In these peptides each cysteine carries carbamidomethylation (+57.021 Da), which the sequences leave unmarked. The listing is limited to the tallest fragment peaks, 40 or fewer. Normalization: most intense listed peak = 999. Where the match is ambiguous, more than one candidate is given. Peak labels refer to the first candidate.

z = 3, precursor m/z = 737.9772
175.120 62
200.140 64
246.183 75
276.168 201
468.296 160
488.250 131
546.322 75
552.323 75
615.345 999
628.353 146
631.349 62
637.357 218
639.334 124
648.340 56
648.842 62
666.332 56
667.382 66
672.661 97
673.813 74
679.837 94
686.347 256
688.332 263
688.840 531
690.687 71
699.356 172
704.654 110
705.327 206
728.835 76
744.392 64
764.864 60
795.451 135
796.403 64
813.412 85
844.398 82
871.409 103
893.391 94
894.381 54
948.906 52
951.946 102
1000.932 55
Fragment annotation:
y1 +R	175.12
y2 +T	276.17
y4 +PD	488.25
y8-H3PO4	894.38
y17-H3PO4 2+	893.39
y19-H3PO4 2+	1000.93
b14-H3PO4 2+	673.81
prec-H3PO4 3+	705.33
Match: LSQSVHHGASSEGS(+79.97)LS(+79.97)PDTR (tentative); LSQSVHHGASS(+79.97)EGSLS(+79.97)PDTR (doubtful); LSQSVHHGAS(+79.97)SEGSLS(+79.97)PDTR (doubtful); LSQS(+79.97)VHHGASSEGSLS(+79.97)PDTR (doubtful)
Protein match: Actin-binding protein WASF3 (Wasf3, Q8VHI6); Residues: 220-239

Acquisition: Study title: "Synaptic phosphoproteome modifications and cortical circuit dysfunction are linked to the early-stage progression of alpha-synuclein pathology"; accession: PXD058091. This one is from Mus musculus. Sample details: strain: C57; material: sensorimotor cortex homogenate; treatment: alpha-synuclein preformed fibrils; time: 3 months post-injection; extract: phosphopeptide enrichment (PolyMAC). Protease used: trypsin. Precursors were fragmented using HCD; instrument: Orbitrap Fusion Lumos.